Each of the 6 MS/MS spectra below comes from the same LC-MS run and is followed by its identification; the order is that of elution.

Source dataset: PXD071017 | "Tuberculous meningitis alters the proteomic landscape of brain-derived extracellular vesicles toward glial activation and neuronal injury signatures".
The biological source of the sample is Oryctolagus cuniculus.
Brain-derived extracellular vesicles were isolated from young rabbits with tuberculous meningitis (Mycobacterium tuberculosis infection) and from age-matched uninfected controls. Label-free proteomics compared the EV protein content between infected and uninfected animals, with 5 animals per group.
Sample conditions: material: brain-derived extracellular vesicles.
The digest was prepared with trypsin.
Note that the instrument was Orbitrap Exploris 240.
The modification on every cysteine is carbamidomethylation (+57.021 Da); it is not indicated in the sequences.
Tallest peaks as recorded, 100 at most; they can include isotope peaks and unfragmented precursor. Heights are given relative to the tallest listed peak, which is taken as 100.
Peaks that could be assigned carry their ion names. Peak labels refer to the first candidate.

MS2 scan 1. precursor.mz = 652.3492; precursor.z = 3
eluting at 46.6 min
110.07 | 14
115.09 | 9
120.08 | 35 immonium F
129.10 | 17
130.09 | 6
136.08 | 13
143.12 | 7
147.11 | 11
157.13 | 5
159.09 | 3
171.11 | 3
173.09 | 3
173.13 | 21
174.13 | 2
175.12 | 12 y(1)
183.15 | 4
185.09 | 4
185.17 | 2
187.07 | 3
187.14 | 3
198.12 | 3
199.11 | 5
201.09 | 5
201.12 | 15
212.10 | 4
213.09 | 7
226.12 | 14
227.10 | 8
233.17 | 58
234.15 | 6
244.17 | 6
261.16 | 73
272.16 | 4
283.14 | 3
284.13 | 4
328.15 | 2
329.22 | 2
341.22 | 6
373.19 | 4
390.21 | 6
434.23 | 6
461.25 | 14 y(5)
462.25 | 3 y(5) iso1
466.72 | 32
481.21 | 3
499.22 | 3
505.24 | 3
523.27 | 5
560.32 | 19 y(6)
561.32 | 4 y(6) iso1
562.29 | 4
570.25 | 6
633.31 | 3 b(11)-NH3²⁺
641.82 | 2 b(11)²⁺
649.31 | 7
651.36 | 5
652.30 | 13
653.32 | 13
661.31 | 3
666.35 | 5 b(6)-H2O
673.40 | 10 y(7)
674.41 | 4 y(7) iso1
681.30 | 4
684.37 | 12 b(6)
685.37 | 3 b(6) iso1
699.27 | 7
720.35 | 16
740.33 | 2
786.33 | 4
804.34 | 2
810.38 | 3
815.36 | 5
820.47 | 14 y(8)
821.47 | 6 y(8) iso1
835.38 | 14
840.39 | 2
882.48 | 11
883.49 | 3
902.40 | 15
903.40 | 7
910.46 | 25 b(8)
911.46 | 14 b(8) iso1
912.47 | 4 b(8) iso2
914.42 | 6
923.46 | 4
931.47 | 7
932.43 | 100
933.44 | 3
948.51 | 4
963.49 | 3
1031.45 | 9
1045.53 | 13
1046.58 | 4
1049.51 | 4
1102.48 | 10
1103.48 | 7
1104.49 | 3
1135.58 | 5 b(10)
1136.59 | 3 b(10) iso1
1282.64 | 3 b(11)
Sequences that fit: {"RPTELSPEPQFIVGGATR": 0.99}
Chemical formula: C86H139N25O27
Backbone bonds with an ion: 7 of 17
Neutral mass: 1954.026 Da
Further peaks fit a co-eluting peptide: SLAESYFDSAGR [z=2] - 201.12 b(2); 390.21 y(4); 505.24 y(5); 652.30 y(6); 815.36 y(7); 902.40 y(8); 1031.45 y(9); 1102.48 y(10)

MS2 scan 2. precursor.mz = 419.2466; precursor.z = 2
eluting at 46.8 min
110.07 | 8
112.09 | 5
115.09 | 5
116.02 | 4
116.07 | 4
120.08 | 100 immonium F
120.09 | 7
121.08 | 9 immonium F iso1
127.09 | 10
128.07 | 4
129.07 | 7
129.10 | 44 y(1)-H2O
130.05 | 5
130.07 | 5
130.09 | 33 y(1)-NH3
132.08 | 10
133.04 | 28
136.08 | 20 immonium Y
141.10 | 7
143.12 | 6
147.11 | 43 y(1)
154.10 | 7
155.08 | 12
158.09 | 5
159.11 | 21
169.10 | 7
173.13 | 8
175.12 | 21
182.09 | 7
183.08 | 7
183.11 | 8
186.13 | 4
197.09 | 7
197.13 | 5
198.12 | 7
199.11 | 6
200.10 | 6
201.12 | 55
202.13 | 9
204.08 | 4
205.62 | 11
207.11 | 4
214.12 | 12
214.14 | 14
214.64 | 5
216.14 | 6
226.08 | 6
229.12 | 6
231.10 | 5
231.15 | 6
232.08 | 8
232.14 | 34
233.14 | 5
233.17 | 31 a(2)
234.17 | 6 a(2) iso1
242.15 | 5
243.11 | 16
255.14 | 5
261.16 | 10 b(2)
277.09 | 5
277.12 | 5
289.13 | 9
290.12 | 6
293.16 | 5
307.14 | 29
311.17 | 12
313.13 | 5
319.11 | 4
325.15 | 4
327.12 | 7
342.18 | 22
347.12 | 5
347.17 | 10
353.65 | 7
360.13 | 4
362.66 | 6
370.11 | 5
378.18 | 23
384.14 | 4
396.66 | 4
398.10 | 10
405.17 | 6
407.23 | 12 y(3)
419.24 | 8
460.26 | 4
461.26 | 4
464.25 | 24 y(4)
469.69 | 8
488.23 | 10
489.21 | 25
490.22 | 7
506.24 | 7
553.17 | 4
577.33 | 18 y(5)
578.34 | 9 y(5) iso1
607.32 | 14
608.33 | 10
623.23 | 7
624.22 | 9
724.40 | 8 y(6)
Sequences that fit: {"LFLGPYK": 0.99}
Chemical formula: C43H64N8O9
Backbone bonds with an ion: 5 of 6
Neutral mass: 836.479 Da

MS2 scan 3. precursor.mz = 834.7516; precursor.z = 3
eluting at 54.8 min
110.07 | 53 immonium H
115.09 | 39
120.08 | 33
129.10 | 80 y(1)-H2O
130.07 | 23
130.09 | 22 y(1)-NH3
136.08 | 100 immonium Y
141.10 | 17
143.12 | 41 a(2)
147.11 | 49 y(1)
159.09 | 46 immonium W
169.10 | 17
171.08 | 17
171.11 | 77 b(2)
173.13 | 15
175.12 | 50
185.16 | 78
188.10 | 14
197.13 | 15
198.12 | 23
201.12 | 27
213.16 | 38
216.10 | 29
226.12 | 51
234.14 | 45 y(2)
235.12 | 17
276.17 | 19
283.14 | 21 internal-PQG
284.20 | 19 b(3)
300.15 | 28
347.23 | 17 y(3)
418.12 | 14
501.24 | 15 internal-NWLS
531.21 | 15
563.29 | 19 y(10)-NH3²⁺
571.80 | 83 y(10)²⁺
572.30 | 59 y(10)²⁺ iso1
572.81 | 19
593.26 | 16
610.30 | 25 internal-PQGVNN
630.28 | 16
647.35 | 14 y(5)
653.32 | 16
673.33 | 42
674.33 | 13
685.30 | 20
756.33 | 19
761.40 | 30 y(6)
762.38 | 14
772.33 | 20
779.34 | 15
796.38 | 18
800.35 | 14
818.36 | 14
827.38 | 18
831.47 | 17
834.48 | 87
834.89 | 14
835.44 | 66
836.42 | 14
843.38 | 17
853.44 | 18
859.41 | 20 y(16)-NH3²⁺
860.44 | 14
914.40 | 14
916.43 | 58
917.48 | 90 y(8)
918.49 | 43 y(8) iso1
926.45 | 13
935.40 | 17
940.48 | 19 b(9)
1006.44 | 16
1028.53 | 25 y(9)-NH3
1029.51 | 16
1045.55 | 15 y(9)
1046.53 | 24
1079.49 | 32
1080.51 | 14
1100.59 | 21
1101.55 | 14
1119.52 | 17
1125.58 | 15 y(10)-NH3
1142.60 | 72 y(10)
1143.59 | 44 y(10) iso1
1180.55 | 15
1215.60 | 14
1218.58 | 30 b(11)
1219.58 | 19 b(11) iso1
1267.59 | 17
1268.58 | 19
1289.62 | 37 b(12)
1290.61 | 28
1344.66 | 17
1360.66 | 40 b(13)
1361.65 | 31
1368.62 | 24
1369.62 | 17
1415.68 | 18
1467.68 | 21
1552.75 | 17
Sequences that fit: {"VAIYSPHTAYDAAPQGVNNWLSK": 0.99}
Chemical formula: C114H168N30O34
Backbone bonds with an ion: 13 of 22
Neutral mass: 2501.233 Da

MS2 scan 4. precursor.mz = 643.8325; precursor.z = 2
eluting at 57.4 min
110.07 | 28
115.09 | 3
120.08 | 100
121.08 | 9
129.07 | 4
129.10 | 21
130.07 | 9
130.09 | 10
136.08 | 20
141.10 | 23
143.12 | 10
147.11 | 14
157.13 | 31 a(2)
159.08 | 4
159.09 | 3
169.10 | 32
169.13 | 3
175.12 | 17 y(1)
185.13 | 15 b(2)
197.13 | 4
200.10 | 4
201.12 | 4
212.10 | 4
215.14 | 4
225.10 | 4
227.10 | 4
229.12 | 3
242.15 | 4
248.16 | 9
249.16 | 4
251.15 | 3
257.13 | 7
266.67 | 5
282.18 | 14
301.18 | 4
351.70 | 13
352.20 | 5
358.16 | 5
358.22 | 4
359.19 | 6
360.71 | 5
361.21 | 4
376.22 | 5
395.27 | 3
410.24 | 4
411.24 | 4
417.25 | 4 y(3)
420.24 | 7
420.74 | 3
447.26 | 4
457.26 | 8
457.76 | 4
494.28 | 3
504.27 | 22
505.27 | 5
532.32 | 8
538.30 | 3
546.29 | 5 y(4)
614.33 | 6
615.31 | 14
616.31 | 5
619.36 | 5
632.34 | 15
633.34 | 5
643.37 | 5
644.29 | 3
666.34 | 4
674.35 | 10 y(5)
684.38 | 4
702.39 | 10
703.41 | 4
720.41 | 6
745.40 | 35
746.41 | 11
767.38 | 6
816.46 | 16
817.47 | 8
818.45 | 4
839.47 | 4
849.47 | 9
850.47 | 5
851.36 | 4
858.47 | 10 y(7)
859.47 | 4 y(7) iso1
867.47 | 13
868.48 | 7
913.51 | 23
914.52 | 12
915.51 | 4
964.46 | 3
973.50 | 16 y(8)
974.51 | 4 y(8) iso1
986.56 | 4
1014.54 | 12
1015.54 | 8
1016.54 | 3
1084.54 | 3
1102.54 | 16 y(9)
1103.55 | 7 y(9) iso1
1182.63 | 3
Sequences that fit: {"ALEDLAQELER": 0.90}
Chemical formula: C54H91N15O21
Backbone bonds with an ion: 7 of 10
Neutral mass: 1285.650 Da

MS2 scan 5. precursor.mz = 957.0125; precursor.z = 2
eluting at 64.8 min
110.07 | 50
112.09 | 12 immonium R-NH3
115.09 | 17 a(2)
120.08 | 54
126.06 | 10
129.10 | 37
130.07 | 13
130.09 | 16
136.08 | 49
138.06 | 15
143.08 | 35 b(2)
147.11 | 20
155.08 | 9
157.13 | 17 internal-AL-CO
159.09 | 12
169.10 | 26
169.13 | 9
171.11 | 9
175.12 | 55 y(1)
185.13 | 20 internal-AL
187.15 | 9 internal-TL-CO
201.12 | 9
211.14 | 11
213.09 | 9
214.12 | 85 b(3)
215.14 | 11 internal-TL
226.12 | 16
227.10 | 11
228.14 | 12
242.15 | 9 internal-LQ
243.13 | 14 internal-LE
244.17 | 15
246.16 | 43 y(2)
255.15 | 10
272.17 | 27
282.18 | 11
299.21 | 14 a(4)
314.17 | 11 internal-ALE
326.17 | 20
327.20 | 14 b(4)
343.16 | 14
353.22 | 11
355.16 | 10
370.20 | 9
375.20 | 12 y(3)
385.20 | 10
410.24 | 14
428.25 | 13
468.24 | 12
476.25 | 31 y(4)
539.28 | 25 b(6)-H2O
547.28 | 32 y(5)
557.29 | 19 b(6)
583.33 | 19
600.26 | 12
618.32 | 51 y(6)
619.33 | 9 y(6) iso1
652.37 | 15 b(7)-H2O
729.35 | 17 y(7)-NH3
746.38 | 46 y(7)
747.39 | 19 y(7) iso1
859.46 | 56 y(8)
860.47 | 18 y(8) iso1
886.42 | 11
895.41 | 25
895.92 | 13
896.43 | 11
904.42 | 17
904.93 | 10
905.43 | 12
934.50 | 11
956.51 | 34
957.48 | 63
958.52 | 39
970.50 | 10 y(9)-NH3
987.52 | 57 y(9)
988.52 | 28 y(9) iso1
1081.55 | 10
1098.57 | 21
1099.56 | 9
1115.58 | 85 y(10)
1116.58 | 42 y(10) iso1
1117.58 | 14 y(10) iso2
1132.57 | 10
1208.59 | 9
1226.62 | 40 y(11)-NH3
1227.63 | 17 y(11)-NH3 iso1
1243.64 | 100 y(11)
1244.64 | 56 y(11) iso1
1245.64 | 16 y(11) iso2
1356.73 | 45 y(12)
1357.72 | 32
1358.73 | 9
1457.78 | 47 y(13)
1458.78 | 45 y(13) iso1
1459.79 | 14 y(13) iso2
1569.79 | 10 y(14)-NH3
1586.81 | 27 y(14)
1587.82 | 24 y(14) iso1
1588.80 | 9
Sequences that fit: {"AAALETLQQQLQAATEAR": 0.99}
Chemical formula: C80H137N25O29
Backbone bonds with an ion: 16 of 17
Neutral mass: 1912.010 Da

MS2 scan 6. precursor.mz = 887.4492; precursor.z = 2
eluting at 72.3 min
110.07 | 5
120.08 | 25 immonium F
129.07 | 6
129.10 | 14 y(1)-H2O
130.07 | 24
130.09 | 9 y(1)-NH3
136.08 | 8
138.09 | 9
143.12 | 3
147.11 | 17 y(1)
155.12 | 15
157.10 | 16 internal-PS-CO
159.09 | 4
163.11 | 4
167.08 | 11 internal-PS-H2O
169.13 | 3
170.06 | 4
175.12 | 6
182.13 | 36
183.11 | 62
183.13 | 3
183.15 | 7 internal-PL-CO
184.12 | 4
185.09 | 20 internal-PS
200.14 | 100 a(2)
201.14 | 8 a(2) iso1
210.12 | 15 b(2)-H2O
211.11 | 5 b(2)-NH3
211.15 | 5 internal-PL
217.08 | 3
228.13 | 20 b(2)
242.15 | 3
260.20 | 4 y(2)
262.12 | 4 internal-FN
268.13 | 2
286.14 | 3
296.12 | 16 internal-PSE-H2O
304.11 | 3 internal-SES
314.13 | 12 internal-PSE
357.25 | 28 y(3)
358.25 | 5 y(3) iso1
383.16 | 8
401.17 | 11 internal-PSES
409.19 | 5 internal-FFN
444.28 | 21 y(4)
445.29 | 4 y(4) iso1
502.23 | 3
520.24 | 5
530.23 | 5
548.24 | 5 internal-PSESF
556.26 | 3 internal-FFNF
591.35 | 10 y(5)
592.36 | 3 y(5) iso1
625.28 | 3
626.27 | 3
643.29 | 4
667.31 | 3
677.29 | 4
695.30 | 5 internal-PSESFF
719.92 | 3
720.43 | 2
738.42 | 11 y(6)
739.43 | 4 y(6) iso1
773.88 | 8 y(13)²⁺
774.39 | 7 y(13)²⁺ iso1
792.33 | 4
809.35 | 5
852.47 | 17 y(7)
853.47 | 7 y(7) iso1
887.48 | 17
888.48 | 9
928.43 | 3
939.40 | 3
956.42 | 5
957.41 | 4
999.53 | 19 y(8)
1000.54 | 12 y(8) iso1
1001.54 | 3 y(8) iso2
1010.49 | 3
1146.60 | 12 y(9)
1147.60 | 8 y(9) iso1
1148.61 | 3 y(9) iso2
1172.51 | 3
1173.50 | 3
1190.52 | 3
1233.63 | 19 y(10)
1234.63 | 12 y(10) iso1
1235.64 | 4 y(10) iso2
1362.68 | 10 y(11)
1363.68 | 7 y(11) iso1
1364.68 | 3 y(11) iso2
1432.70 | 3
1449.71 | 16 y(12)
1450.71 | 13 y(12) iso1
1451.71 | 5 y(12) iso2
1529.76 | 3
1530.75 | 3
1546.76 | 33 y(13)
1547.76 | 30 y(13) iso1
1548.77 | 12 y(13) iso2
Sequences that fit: {"QVPSESFFNFFSPLK": 0.99}
Chemical formula: C86H120N18O23
Backbone bonds with an ion: 13 of 14
Neutral mass: 1772.884 Da